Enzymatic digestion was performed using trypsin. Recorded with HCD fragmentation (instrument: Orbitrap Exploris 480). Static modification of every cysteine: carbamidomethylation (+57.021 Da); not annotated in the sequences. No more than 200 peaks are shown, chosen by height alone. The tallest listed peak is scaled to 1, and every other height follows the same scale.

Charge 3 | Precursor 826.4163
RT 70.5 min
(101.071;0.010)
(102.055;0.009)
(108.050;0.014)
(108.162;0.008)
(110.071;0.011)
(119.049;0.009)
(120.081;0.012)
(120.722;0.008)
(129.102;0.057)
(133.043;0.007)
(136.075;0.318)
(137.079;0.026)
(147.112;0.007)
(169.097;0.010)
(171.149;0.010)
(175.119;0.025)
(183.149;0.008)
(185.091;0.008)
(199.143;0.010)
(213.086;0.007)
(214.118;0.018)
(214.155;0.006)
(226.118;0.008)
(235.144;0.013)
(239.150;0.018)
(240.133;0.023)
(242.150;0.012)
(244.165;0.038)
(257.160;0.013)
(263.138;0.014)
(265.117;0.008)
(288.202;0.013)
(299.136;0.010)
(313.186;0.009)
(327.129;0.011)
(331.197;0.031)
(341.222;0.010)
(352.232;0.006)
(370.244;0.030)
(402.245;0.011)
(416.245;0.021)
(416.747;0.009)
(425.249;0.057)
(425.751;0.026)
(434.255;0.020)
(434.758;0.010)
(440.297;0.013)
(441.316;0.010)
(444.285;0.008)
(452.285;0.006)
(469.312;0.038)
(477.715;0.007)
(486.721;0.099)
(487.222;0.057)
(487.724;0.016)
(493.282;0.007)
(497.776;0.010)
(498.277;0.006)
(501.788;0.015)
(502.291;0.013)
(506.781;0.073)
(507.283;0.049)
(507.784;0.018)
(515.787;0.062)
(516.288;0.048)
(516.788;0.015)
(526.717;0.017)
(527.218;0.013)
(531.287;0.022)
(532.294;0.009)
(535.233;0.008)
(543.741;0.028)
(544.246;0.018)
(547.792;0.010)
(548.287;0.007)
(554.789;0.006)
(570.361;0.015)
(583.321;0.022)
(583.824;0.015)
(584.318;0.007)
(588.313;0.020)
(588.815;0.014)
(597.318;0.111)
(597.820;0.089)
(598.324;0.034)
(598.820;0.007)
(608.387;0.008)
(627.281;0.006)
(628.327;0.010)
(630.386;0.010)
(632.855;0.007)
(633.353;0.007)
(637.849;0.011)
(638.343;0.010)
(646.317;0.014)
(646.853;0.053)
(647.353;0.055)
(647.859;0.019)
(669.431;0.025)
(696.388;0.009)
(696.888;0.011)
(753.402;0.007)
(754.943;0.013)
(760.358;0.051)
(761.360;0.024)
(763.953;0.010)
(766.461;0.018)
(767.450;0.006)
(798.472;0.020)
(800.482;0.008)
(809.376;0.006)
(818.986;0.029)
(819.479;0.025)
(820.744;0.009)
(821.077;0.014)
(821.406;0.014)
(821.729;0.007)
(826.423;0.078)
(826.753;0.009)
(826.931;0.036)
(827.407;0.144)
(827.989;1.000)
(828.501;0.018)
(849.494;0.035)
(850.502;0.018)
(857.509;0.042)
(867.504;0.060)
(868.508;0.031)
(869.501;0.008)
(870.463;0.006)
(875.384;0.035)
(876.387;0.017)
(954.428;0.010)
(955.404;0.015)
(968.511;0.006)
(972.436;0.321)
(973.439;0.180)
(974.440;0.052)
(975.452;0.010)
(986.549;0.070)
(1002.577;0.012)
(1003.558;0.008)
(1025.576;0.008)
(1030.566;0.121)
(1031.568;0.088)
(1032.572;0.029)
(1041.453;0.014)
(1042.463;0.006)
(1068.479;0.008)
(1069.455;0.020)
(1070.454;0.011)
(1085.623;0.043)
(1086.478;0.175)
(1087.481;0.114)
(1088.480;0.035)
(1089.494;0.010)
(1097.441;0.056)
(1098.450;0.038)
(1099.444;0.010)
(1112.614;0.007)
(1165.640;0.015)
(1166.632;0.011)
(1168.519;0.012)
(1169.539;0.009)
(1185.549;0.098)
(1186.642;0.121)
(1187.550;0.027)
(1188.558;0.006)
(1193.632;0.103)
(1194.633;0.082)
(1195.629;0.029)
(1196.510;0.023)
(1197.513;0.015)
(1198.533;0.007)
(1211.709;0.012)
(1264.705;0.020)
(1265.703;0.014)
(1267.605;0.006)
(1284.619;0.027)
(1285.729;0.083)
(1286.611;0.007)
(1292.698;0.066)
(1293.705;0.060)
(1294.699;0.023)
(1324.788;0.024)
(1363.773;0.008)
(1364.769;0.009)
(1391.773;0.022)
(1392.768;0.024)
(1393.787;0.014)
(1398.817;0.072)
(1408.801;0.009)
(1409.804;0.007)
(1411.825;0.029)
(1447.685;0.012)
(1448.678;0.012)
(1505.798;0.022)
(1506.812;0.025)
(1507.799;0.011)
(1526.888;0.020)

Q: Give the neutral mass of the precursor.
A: 2476.227 Da, found by subtracting 1.00728 from the m/z and multiplying the difference by 3.

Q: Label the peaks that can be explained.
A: 102.055 -> immonium E, 136.075 -> immonium Y, 137.079 -> immonium Y M+1, 169.097 -> int(PA), 171.149 -> int(VV-CO), 175.119 -> y1, 185.091 -> int(PD-CO), 199.143 -> int(VV), 213.086 -> int(PD), 214.118 -> int(VN), 226.118 -> int(PAG), 235.144 -> int(YV-CO), 263.138 -> int(YV), 265.117 -> int(TY), 288.202 -> y2, 313.186 -> int(VVN), 327.129 -> int(NPD), 402.245 -> y3, 425.249 -> b9-H2O++, 425.751 -> b9-H2O++ M+1, 434.255 -> b9++, 434.758 -> b9++ M+1, 440.297 -> b4, 477.715 -> y8-H2O++, 486.721 -> y8++, 487.222 -> y8++ M+1, 487.724 -> y8++ M+2, 506.781 -> b10-H2O++, 507.283 -> b10-H2O++ M+1, 507.784 -> b10-H2O++ M+2, 515.787 -> b10++, 516.288 -> b10++ M+1, 516.788 -> b10++ M+2, 531.287 -> y4, 532.294 -> y4 M+1, 535.233 -> y9-NH3++, 543.741 -> y9++, 544.246 -> y9++ M+1, 588.313 -> b11-H2O++, 588.815 -> b11-H2O++ M+1, 597.318 -> b11++, 597.820 -> b11++ M+1, 598.324 -> b11++ M+2, 598.820 -> b11++ M+3, 608.387 -> b6, 637.849 -> b12-H2O++, 646.317 -> y5, 646.853 -> b12++, 647.353 -> b12++ M+1, 647.859 -> b12++ M+2, 696.388 -> b13++, 696.888 -> b13++ M+1, 753.402 -> b14++, 760.358 -> y6, 761.360 -> y6 M+1, 766.461 -> b8, 820.744 -> parent-NH3+++, 821.077 -> parent-NH3+++ M+1, 821.406 -> parent-NH3+++ M+2, 826.423 -> parent+++, 826.753 -> parent+++ M+1, 849.494 -> b9-H2O, 850.502 -> b9-H2O M+1, 867.504 -> b9, 868.508 -> b9 M+1, 875.384 -> y7, 876.387 -> y7 M+1, 954.428 -> y8-H2O, 955.404 -> y8-NH3, 972.436 -> y8, 973.439 -> y8 M+1, 974.440 -> y8 M+2, 1002.577 -> a10, 1030.566 -> b10, 1031.568 -> b10 M+1, 1032.572 -> b10 M+2, 1068.479 -> y9-H2O, 1069.455 -> y9-NH3, 1070.454 -> y9-NH3 M+1, 1086.478 -> y9, 1087.481 -> y9 M+1, 1088.480 -> y9 M+2, 1165.640 -> a11, 1168.519 -> y10-NH3, 1185.549 -> y10, 1193.632 -> b11, 1194.633 -> b11 M+1, 1195.629 -> b11 M+2, 1264.705 -> a12, 1265.703 -> a12 M+1, 1284.619 -> y11, 1292.698 -> b12, 1293.705 -> b12 M+1, 1294.699 -> b12 M+2, 1363.773 -> a13, 1364.769 -> a13 M+1, 1391.773 -> b13, 1392.768 -> b13 M+1, 1447.685 -> y12, 1448.678 -> y12 M+1, 1505.798 -> b14, 1506.812 -> b14 M+1

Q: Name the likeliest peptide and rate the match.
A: ALRVPAGTTYYVVNPDNDENLR
Posterior probability: 0.99
Lower-ranked matches: -

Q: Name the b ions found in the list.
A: b4, b6, b8, b9, b10, b11, b12, b13 and b14.

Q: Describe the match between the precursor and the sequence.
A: The error is -3.1 ppm, given a calculated m/z of 826.4188.